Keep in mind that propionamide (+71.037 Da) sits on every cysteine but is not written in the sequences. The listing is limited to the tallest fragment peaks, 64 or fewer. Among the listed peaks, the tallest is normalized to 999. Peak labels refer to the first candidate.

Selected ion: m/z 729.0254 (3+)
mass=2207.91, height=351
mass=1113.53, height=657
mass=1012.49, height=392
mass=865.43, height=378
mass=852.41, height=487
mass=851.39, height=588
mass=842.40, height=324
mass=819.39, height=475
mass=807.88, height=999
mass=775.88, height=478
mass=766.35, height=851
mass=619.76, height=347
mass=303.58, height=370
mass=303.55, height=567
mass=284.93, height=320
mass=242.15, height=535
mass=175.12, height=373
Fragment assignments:
175.12 y1+
766.35 y6+
865.43 y7+
1012.49 y8+
1113.53 y9+
807.88 y13++
851.39 y14++
242.15 b3+
775.88 y13-CH4SO++
819.39 y14-CH4SO++
842.40 y14-H2O++
Best match: AGLELSPEM(ox)KTFVDQYGQR
Estimated probability: 90%
Could also be: n/a
PTMs: oxidation on M9
Molecular formula: C95H149N25O32S
Calculated monoisotopic mass: 2184.0521 Da
Bonds covered: 8 of 18
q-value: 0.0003
Organism: Bos taurus
Measured neutral mass: 2184.054 Da
Residues the ladder does not order: A1-L3, E4-L5, P7-K10, D14-Q18

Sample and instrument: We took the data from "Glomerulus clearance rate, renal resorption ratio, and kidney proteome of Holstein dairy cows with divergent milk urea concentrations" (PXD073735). This sample is of Bos taurus origin. The sample: strain: German Holstein; material: kidney cortex and medulla; medium: total mixed ration, 15% crude protein. Protein digestion was performed with trypsin. Which instrument? Q Exactive HF.